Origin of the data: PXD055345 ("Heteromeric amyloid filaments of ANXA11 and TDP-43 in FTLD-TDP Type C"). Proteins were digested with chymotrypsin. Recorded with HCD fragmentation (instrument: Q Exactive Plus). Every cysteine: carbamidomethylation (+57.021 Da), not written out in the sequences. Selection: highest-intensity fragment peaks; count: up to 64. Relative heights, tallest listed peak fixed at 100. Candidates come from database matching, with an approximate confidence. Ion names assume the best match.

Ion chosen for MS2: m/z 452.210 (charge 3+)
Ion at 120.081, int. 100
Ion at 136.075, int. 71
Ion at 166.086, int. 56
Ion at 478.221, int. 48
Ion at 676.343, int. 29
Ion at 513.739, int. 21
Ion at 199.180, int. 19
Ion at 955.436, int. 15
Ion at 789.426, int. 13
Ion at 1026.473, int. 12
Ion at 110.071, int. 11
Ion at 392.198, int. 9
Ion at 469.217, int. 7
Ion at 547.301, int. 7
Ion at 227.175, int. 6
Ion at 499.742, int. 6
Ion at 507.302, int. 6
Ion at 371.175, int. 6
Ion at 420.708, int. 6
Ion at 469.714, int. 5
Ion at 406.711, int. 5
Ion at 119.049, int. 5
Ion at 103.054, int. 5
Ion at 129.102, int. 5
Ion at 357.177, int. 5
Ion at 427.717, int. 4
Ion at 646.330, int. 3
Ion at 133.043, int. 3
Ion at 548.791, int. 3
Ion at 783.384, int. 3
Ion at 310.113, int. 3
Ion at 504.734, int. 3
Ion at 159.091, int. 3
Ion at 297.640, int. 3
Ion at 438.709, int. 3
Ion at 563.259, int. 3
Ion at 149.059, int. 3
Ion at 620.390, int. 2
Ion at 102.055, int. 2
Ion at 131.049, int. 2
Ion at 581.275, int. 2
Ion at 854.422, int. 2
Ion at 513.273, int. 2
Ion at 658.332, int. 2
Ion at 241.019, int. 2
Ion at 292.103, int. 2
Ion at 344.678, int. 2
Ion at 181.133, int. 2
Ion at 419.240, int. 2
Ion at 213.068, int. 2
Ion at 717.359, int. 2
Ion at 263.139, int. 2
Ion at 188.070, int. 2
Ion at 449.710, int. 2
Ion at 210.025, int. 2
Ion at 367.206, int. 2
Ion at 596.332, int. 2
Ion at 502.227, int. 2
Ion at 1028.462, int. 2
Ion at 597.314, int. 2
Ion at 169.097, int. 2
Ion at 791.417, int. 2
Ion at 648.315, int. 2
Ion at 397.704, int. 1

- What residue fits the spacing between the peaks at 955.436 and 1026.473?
  The difference is 71.037, which corresponds to alanine (A), residue mass 71.037.

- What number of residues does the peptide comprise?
  11 amino acid residues.

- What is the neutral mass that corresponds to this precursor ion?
  Subtract 1.00728 from the m/z and multiply the result by 3: 1353.608 Da.

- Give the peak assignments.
  y1+: 166.09
b3+: 310.11
b5++: 297.64
b6++: 371.18
b7++: 420.71
b8+: 955.44
b8++: 478.22
b9+: 1026.47
b9++: 513.74
b3-H2O+: 292.10
b8-H2O++: 469.22
b9-H2O++: 504.73
Imm-H: 110.07
Imm-F: 120.08
Imm-Y: 136.08

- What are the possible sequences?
  GDHQRFVDAYF (prob. 0.99)

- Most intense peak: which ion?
  At m/z 120.081 the ion is Imm-F, which denotes the immonium ion of phenylalanine.

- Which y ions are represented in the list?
  y1.

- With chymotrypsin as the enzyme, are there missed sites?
  2 missed, following F6 and Y10.